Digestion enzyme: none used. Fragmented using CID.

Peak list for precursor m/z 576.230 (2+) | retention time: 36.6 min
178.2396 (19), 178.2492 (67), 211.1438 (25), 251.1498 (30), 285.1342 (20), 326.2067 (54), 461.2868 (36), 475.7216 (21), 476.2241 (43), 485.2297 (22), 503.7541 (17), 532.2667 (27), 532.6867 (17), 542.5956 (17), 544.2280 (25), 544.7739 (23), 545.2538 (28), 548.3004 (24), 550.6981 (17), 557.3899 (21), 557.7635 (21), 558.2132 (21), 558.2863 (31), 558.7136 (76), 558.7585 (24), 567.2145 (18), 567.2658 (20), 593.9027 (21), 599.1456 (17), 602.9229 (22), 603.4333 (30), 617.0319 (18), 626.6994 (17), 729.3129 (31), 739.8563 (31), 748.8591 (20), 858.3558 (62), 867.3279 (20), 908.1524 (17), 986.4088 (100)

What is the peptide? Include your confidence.
FHWSGNEQM[+15.9949], probability 90%

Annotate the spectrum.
{"y7": 867.3279, "b2 +FH": 285.1342, "b6": 729.3129, "b7 +E": 858.3558, "b8 +Q": 986.4088}

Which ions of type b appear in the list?
b2, b6, b7 and b8.

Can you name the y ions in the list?
y7.